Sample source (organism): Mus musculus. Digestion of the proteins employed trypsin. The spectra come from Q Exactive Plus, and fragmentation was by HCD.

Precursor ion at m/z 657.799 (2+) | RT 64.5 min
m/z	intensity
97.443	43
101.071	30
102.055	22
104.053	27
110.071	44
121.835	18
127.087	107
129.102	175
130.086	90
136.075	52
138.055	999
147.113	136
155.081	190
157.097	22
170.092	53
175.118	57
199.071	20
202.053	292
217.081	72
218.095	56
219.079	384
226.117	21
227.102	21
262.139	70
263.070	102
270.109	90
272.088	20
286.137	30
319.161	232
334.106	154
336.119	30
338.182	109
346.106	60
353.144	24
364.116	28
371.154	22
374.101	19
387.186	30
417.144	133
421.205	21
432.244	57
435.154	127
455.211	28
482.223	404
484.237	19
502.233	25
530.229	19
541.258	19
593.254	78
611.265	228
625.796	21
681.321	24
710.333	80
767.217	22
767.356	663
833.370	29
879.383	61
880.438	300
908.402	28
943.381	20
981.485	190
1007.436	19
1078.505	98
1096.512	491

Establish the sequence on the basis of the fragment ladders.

The precursor has m/z 657.799 and charge 2+, which gives a neutral mass of 1313.583 Da.

From a start of water plus a proton (19.018), the y ions read from the C-terminal end:
y1 147.113: +128.095 = K
y2 262.139: +115.026 = D
y3 319.161: +57.022 = G
y4 482.223: +163.062 = Y
y5 611.265: +129.042 = E
y6 710.333: +99.068 = V
y7 767.356: +57.023 = G
y8 880.438: +113.082 = L/I
y9 981.485: +101.047 = T
y10 1096.512: +115.027 = D
End of the y ladder to MH+: 218.08 = a gap (could be A + M(+15.99), or M + S, in either order)

b ladder (N-terminus first), start = proton (1.007):
b2 219.079: +218.072 = a gap (could be A + M(+15.99), or M + S, in either order)
b3 334.106: +115.027 = D
b4 435.154: +101.048 = T
b? 833.370: +398.216 = an unassigned stretch

These singly charged ions give only part of the sequence: [gap 218.072]DTLGVEYGDK. Any L could be I.

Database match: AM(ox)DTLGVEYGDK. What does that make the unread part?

- AM(ox): calculated 218.073, observed 218.072
Peptide mass: 1313.581 Da (calculated).

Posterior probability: 99%
Assignments:
147.113 → y1
262.139 → y2
319.161 → y3
482.223 → y4
611.265 → y5
710.333 → y6
767.356 → y7
880.438 → y8
981.485 → y9
1096.512 → y10
219.079 → b2
334.106 → b3
435.154 → b4
833.370 → b8
129.102 → y1-H2O
130.086 → y1-NH3
593.254 → y5-H2O
1078.505 → y10-H2O
155.081 → b2-CH4SO
270.109 → b3-CH4SO
371.154 → b4-CH4SO
417.144 → b4-H2O
484.237 → b5-CH4SO
530.229 → b5-H2O
541.258 → b6-CH4SO
625.796 → precursor-CH4SO²⁺
157.097 → internal GV
199.071 → internal DT-H2O
217.081 → internal DT
263.070 → internal M(ox)D
286.137 → internal GVE
336.119 → internal YGD
346.106 → internal M(ox)DT-H2O
364.116 → internal M(ox)DT
387.186 → internal DTLG
102.055 → Imm-E
104.053 → Imm-M
136.075 → Imm-Y